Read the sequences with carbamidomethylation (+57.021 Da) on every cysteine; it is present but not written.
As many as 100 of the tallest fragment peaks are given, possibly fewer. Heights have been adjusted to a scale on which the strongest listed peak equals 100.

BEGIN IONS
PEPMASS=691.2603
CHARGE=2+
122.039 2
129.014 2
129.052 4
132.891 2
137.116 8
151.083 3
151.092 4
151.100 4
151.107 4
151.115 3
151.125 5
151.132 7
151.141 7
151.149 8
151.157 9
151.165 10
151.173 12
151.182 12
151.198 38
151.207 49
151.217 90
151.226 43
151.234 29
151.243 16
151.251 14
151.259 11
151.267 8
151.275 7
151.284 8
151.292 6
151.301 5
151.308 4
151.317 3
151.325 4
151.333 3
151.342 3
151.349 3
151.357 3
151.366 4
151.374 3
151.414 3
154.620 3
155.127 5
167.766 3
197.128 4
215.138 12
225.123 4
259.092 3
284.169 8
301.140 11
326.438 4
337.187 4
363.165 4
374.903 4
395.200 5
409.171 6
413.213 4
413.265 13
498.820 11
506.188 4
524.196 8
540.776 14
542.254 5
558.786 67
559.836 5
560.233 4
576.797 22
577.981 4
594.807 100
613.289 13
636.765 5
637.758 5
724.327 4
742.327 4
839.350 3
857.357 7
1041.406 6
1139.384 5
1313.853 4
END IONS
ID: unknown
Precursor neutral mass: 1380.506 Da

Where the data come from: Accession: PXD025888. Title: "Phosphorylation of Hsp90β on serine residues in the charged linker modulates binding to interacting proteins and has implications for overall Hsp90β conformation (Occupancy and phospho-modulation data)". The sample derives from Homo sapiens. The instrument used was Orbitrap Fusion.